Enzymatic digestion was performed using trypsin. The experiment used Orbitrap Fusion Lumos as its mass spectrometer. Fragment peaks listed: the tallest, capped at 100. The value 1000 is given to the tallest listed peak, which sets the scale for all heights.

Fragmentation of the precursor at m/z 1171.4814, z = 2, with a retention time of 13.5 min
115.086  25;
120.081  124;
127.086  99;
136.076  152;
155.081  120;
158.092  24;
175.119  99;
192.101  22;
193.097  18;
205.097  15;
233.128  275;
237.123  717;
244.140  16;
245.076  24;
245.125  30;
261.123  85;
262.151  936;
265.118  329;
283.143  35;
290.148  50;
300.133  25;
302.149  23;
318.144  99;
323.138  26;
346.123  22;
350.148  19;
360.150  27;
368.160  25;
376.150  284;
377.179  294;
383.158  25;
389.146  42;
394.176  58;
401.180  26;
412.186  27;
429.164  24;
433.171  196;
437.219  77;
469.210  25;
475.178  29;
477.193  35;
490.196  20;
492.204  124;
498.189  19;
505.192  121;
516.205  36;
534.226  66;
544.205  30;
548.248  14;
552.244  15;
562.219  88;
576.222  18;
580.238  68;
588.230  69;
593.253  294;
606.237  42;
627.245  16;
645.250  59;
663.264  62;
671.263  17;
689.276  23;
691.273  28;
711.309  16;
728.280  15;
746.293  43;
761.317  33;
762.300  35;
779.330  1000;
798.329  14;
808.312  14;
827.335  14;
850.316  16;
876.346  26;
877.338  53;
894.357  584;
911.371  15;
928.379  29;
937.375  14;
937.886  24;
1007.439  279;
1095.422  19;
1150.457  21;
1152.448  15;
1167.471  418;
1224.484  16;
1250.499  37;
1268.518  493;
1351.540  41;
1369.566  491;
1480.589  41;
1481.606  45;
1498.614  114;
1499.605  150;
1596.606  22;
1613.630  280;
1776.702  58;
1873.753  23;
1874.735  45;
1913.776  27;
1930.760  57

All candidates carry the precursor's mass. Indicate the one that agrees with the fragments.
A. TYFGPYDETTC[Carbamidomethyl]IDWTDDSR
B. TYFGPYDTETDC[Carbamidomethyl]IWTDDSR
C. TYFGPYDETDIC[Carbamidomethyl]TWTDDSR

A (TYFGPYDETTC[Carbamidomethyl]IDWTDDSR).

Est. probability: 0.99
Ions assigned: immonium F = 120.081, int GP-CO = 127.086, immonium Y = 136.076, int GP = 155.081, y1-NH3 = 158.092, y1 = 175.119, int FG = 205.097, int PY-CO = 233.128, a2 = 237.123, y2-H2O = 244.140, int DE = 245.076, y2-NH3 = 245.125, int PY = 261.123, y2 = 262.151, b2 = 265.118, int FGP = 302.149, int GPY = 318.144, int DET = 346.123, y3-NH3 = 360.150, int YFG = 368.160, int PYD = 376.150, y3 = 377.179, int C[Carbamidomethyl]ID = 389.146, b3-H2O = 394.176, b3 = 412.186, int GPYD = 433.171, b4 = 469.210, y4-NH3 = 475.178, int TC[Carbamidomethyl]ID = 490.196, y4 = 492.204, int PYDE = 505.192, b5-H2O = 548.248, y5-NH3 = 576.222, y5 = 593.253, int PYDET = 606.237, b6-H2O = 711.309, y6-H2O = 761.317, y6-NH3 = 762.300, y6 = 779.330, y7-H2O = 876.346, y7-NH3 = 877.338, y7 = 894.357, y15-H2O++ = 928.379, y15++ = 937.375, y8 = 1007.439, y9 = 1167.471, y10-H2O = 1250.499, y10 = 1268.518, y11 = 1369.566, y12-H2O = 1480.589, y12 = 1498.614, y12 iso1 = 1499.605, y13-NH3 = 1596.606, y13 = 1613.630, y14 = 1776.702, y15 = 1873.753, y16 = 1930.760